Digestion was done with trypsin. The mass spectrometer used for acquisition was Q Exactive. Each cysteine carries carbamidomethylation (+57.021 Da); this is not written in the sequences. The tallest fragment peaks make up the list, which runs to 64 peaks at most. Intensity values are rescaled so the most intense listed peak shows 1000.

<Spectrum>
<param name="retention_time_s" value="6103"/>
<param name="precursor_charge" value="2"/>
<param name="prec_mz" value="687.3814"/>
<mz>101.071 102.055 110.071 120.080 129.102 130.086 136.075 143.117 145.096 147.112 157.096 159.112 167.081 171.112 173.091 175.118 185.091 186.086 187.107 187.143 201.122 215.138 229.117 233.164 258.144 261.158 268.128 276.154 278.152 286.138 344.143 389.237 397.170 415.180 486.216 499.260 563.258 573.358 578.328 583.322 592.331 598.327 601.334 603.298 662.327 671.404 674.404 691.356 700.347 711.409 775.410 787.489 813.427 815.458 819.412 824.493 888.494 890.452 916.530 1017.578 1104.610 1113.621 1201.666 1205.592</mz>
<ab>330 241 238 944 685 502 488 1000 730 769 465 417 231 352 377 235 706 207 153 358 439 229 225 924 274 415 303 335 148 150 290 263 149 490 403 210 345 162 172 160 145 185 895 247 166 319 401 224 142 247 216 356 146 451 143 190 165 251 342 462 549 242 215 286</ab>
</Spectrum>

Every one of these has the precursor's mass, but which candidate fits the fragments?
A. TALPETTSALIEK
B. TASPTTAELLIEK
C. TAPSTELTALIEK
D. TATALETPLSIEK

C.

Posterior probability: 99%
Fragment annotation: 147.112 [y1], 276.154 [y2], 389.237 [y3], 573.358 [y5], 674.404 [y6], 787.489 [y7], 916.530 [y8], 1017.578 [y9], 1104.610 [y10], 1201.666 [y11], 601.334 [y11²⁺], 173.091 [b2], 700.347 [b7], 129.102 [y1-H2O], 130.086 [y1-NH3], 258.144 [y2-H2O], 592.331 [y11-H2O²⁺], 145.096 [a2], 268.128 [PST-H2O internal], 286.138 [PST internal], 415.180 [PSTE internal], 102.055 [imm E]